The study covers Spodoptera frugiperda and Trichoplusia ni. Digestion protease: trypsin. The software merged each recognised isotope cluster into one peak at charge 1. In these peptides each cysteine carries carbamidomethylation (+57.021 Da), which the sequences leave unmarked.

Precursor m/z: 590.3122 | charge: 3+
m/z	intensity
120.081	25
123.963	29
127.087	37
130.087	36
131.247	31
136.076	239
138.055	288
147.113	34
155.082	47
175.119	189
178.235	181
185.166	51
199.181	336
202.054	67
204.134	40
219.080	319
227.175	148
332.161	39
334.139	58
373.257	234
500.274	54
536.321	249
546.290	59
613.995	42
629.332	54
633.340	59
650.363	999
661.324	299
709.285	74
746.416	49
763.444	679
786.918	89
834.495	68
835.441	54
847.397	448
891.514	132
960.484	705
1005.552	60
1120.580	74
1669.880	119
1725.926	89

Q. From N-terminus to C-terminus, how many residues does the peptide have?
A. A total of 16 residues.

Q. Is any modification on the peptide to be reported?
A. No.

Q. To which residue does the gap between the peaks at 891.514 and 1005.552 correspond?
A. gap=114.038; residue=asparagine (N); residue mass=114.043

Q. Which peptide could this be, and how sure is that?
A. ILSTYADNGAINYVVR
Confidence: secure, 99%
Could also be: -

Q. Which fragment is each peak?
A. {"650.36": "y5", "763.44": "y6", "199.18": "a2", "536.32": "y4", "136.08": "imm Y", "373.26": "y3", "175.12": "y1", "227.18": "b2", "891.51": "y8", "1120.58": "y10", "834.50": "y7", "1005.55": "y9", "633.34": "y5-NH3", "746.42": "y6-NH3"}

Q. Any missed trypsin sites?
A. It has none.

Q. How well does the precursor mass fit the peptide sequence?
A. Calc. m/z 590.3125, error -0.4 ppm.

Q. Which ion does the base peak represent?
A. Peak m/z 650.363 -> y5: the last 5 residues (NYVVR), charge 1+.

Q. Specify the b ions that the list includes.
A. b2.